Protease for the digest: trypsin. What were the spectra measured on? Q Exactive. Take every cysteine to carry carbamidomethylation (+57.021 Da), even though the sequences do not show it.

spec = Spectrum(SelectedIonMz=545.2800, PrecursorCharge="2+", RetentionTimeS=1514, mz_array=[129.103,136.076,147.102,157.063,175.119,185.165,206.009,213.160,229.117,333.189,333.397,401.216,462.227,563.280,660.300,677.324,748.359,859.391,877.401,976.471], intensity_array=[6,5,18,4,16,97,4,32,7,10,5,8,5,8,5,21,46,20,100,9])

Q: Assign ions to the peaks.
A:
ion	m/z
y1 +R	175.12
y3 +TG	333.19
y4 +E	462.23
y5 +T	563.28
y6 +N	677.32
y7 +A	748.36
y8 +E	877.40
y9 +V	976.47
b2 +LV	213.16
y6-NH3	660.30
y8-H2O	859.39
a2	185.17
VE internal	229.12

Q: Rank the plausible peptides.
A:
* LVEANTETGR (prob. 99%)

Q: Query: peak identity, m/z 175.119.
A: m/z 175.119 is identified as y1, representing the last residue (R), charge 1+.

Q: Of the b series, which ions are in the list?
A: b2.

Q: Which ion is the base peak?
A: m/z 877.401 corresponds to y8, i.e. the last 8 residues (EANTETGR), charge 1+.

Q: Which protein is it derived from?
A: Elongation factor Ts, mitochondrial (LOC101245558, A0A3Q7H5X9), residues 202 to 211.